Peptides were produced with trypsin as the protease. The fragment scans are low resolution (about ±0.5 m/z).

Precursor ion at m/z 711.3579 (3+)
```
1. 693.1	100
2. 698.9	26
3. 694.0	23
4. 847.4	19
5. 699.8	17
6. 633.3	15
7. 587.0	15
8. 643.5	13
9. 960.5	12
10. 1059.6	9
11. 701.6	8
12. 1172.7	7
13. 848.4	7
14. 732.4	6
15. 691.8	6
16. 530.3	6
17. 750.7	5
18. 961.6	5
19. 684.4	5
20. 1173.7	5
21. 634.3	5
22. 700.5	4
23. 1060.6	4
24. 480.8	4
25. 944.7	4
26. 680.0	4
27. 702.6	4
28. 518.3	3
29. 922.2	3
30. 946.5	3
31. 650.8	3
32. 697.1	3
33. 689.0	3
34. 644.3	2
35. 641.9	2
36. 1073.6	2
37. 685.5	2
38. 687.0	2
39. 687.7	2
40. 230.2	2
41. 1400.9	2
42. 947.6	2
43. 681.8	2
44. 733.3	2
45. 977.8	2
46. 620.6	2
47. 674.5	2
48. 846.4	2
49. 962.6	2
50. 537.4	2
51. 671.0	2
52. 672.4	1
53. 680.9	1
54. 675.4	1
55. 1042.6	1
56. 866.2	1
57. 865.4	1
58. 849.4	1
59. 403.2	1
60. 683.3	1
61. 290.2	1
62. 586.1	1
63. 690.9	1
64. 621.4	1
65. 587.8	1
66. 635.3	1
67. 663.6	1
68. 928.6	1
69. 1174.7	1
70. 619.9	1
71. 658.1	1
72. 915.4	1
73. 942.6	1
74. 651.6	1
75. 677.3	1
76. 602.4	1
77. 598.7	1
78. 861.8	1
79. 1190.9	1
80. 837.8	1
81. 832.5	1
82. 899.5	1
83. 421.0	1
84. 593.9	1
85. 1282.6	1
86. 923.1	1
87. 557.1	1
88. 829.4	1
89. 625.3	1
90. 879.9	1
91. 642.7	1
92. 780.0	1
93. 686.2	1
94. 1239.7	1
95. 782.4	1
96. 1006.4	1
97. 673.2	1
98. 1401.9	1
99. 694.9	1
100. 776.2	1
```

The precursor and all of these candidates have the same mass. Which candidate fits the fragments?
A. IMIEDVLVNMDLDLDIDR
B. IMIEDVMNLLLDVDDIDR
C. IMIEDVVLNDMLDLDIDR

B, IMIEDVMNLLLDVDDIDR.

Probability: 0.99
Ion assignments:
480.8: y8++
518.3: y4
530.3: b9++
587.0: b10++
633.3: y5
634.3: y5 iso1
641.9: y11-H2O++
643.5: b11++
650.8: y11++
691.8: b12-H2O++
732.4: y6
733.3: y6 iso1
750.7: b13++
847.4: y7
848.4: y7 iso1
922.2: b16++
944.7: y16++
946.5: b8
947.6: b8 iso1
960.5: y8
961.6: y8 iso1
1059.6: b9
1060.6: b9 iso1
1073.6: y9
1172.7: b10
1173.7: b10 iso1
1400.9: b12
1401.9: b12 iso1